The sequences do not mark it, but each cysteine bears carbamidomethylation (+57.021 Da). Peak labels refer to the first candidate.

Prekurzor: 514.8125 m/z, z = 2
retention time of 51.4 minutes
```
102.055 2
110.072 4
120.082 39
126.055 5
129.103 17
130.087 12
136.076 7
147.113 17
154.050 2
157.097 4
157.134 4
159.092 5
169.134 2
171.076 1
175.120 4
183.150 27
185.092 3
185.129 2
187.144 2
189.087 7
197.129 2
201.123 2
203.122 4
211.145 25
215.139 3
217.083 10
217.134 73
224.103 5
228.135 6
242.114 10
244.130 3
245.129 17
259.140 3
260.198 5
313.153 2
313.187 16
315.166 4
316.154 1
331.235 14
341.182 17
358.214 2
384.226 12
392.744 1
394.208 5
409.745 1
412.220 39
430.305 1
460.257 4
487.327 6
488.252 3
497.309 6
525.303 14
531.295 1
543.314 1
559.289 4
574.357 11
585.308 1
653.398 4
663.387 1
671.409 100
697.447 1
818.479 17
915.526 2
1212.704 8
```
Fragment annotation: y1 147.11, y2 260.20, y3 331.24, y4 430.31, y5 487.33, y6 574.36, y7 671.41, y8 818.48, y8^2 409.75, y9 915.53, b2 211.15, b3 358.21, y1-H2O 129.10, y1-NH3 130.09, y7-H2O 653.40, a2 183.15, int GV 157.10, int AI-CO 157.13, int PS 185.09, int AI 185.13, int PF-CO 217.13, int PSG-H2O 224.10, int GVA 228.14, int PSG 242.11, int SGV 244.13, int PF 245.13, int SGVA 315.17, int PSGV 341.18, int PSGVA 412.22, int PSGVAI 525.30, int PFPSGV 585.31, imm F 120.08
Plausible peptides: {"LPFPSGVAIK": "near certain, 99%"}
Molecular formula: C50H81N11O12
Precursor error: +3.7 ppm
Intensity explained: 79%
Bond coverage: 9 of 9
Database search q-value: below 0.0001
Residues whose order the peaks leave open: none

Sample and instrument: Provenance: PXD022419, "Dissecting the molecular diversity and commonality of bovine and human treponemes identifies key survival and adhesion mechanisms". Sample conditions: material: cell pellet. Digestion was done with trypsin. The instrument was Q Exactive.